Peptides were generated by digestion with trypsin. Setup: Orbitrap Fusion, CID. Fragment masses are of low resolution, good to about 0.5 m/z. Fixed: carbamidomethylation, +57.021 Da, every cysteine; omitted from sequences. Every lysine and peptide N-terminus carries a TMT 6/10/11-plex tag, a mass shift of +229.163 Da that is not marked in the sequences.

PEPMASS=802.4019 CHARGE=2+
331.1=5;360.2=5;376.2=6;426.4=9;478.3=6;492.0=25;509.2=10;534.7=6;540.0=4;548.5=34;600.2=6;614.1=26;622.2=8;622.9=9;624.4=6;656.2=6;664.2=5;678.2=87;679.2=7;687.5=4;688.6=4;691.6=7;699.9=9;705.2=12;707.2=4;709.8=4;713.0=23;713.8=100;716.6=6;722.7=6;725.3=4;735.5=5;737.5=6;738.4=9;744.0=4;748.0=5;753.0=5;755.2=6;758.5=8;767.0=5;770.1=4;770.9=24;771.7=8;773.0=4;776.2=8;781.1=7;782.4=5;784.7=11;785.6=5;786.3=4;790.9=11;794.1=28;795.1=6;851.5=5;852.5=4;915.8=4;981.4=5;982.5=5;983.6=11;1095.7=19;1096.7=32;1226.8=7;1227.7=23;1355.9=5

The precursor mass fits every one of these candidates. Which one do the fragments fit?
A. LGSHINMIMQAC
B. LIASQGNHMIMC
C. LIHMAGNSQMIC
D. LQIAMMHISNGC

Best fit: A

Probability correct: 99%
Marked peaks: y3-H2O at 360.2 | b6 2+ at 426.4 | b7 2+ or y4-NH3 at 492.0 | y4 at 509.2 | b8 2+ at 548.5 | b9 2+ at 614.1 | y5 at 622.2 | b4 at 624.4 | b10 2+ at 678.2 | b11 2+ at 713.8 | b5 at 737.5 | b6 at 851.5 | b7 at 982.5 | b8 at 1095.7 | b9 at 1226.8